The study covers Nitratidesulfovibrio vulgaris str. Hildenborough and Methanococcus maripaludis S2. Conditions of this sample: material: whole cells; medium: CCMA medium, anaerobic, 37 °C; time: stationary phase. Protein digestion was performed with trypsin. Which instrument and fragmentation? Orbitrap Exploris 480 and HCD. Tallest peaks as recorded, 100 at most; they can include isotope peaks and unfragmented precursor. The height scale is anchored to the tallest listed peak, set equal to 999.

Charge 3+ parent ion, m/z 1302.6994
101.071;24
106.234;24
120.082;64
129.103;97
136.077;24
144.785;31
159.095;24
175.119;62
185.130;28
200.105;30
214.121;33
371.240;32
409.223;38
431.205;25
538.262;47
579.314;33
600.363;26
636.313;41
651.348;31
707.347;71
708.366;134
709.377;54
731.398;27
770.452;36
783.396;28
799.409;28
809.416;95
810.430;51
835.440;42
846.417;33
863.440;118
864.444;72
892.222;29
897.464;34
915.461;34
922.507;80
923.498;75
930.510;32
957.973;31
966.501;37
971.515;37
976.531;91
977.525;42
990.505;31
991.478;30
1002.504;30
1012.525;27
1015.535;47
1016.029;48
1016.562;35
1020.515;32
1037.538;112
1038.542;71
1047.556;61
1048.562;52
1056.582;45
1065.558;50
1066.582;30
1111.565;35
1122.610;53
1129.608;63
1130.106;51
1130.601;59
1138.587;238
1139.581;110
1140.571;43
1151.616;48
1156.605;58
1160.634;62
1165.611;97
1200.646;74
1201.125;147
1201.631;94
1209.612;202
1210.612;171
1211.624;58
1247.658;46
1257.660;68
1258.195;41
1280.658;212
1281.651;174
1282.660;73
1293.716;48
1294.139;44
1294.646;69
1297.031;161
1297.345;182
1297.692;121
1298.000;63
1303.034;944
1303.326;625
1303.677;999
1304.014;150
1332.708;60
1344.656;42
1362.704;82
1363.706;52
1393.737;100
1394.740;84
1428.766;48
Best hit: AGHDAALAGVIALSDPTPTTVAVEAALLAATDLTGLEYAR
Certainty: 0.99
Could also be: none found
Molecular formula: C172H281N45O58
Precursor mass error: +8.7 ppm
Species: Nitratidesulfovibrio vulgaris
Measured neutral mass: 3905.076 Da
Assignments: 175.119: y1 | 409.223: y3 | 538.262: y4 | 651.348: y5 | 708.366: y6 | 809.416: y7 | 922.507: y8 | 1037.538: y9 | 1138.587: y10 | 1209.612: y11 | 1280.658: y12 | 1393.737: y13 | 636.313: b7 | 707.347: b8 | 863.440: b10 | 976.531: b11 | 1047.556: b12 | 1160.634: b13 | 1247.658: b14 | 1362.704: b15 | 1015.535: b22^2+ | 1129.608: b24^2+ | 1200.646: b26^2+ | 1020.515: y9-NH3 | 930.510: y18-NH3^2+ | 1065.558: y21-H2O^2+ | 101.071: a2 | 835.440: a10 | 1297.031: precursor-NH3^3+ | 185.130: int(AL) | 136.077: Imm-Y | 864.444: b10 isotope | 1016.029: b22^2+ isotope | 1038.542: y9 isotope | 1048.562: b12 isotope | 1130.106: b24^2+ isotope | 1130.601: b24^2+ 2nd isotope | 1139.581: y10 isotope | 1210.612: y11 isotope | 1211.624: y11 2nd isotope | 1281.651: y12 isotope | 1282.660: y12 2nd isotope | 1363.706: b15 isotope | 1394.740: y13 isotope